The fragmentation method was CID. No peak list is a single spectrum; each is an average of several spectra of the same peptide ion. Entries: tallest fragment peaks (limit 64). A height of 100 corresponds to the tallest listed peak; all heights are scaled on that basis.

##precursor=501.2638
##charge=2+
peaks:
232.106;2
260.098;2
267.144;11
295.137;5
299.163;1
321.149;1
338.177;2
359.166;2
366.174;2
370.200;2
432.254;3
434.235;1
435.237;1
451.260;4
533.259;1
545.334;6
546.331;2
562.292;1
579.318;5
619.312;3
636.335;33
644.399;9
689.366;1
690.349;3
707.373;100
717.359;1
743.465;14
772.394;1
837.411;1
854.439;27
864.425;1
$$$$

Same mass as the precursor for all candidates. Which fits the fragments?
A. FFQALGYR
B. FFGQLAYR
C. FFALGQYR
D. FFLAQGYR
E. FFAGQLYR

Choice E, FFAGQLYR.

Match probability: 99%
Matched peaks:
707.373 → y6
636.335 → y5
854.439 → y7
267.144 → a2
579.318 → y4
295.137 → b2
451.260 → y3
690.349 → y6-NH3
619.312 → y5-NH3
338.177 → y2
366.174 → b3
370.200 → int AGQL
562.292 → y4-NH3
837.411 → y7-NH3
321.149 → y2-NH3
434.235 → y3-NH3
299.163 → int GQL